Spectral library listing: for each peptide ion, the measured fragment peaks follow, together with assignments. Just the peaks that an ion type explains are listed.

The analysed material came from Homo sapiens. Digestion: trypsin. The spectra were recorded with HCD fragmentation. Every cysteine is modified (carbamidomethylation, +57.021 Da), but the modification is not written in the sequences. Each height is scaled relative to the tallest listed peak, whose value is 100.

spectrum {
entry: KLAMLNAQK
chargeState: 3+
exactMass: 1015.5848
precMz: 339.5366
# mass|norm. int.|annotation
129.103|79|y1-18
130.087|26|y1-17
147.114|43|y1
186.088|29|internal-NA
200.104|23|internal-AQ
224.177|21|b2-18
225.161|23|b2-17
228.135|13|internal-LN
242.188|14|b2
257.162|26|y2-18
258.146|60|y2-17
275.172|22|y2
295.215|47|b3-18
296.196|34|b3-17
299.173|19|internal-LNA
313.225|59|b3
314.147|20|internal-NAQ
346.210|54|y3
416.272|27|a4
426.255|19|b4-18
443.227|76|y4-17
444.269|100|b4
460.254|70|y4
556.311|21|y5-17
557.354|13|b5
573.339|18|y5
}
Posterior probability: 99%

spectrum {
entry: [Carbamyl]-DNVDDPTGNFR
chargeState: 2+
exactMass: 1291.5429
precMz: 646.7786
# mass|norm. int.|annotation
131.045|4|a1
159.040|9|b1
175.119|13|y1
255.073|6|b2-18
256.056|4|b2-17
273.083|25|b2
322.188|5|y2
344.157|6|a3
346.179|2|y6^2
493.252|6|y4
594.299|6|y5
673.342|5|y6-18
674.326|7|y6-17
691.352|100|y6
806.380|14|y7
903.395|3|y8-18
921.407|29|y8
1020.474|3|y9
}
Posterior probability: 99%

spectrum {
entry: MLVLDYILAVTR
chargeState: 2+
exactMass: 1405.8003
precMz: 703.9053
# mass|norm. int.|annotation
217.136|72|a2
245.131|100|b2
344.200|28|b3
446.272|10|y4
559.355|26|y5
672.437|30|y6
835.501|49|y7
950.521|83|y8
1063.612|71|y9
1162.678|60|y10
}
Posterior probability: 99%

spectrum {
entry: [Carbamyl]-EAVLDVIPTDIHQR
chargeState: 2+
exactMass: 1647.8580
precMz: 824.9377
# mass|norm. int.|annotation
143.119|4|internal-AV-28
145.061|5|a1
171.113|3|internal-AV
173.056|28|b1
175.119|9|y1
201.124|4|internal-LD-28
229.118|3|internal-LD
244.093|81|b2
303.179|5|y2
315.167|16|a3
325.151|4|b3-18
328.187|18|internal-VLD
343.162|73|b3
399.224|13|internal-AVLD
423.211|3|y3-17
440.237|6|y3
456.246|22|b4
553.321|29|y4
564.277|3|internal-PTDIH
571.273|13|b5
692.335|3|internal-PTDIHQ
848.436|3|y7-18
849.422|9|y7-17
866.449|100|y7
962.509|3|y8-17
979.533|28|y8
1078.602|13|y9
1193.630|29|y10
1306.712|24|y11
}
Posterior probability: 99%

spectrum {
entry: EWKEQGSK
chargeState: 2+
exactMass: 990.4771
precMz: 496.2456
# mass|norm. int.|annotation
102.055|5|a1
129.102|49|y1-18
130.086|8|y1-17
147.113|16|y1
159.092|8|imm(W)
216.135|2|y2-18
234.145|6|y2
288.134|16|a2
291.166|11|y3
298.119|7|b2-18
316.129|3|b2
330.170|3|y6-17^2
338.685|9|y6^2
401.215|3|y4-18
402.198|4|y4-17
419.225|11|y4
423.211|4|y7-17^2
431.724|18|y7^2
487.239|100|p-18^2
530.256|8|y5-18
548.267|29|y5
555.254|6|b4-18
658.349|3|y6-18
659.337|3|y6-17
676.362|43|y6
862.448|6|y7
}
Posterior probability: 99%

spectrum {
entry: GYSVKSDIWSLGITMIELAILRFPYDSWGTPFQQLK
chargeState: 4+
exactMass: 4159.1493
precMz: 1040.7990
# mass|norm. int.|annotation
129.103|14|y1-18
159.092|64|imm(W)
380.723|15|y6^2
501.247|12|internal-PFQQ
647.330|34|b12^2
737.349|14|b7
745.391|30|b14-18^2
754.395|42|b14^2
760.438|100|y6
783.884|12|y13^2
810.913|13|b15-18^2
850.434|43|b8
857.421|29|y14^2
861.487|20|y7
918.508|75|y8
935.472|53|y15^2
992.014|39|y16^2
1036.515|29|b9
1048.558|63|y17^2
1084.077|73|y18^2
1104.586|17|y9
1105.545|25|b10-18
1123.548|30|b10
1140.618|46|y19^2
1191.621|39|y10
1205.144|54|y20^2
1224.188|27|b22^2
1224.681|46|b22^2+i
1236.631|24|b11
1261.692|51|y21^2
1293.655|41|b12
1297.721|17|b23^2
1327.211|26|y22^2
1377.729|35|y23^2
1406.741|17|b13
1462.782|19|y25^2
1566.768|16|y13
}
Posterior probability: 99%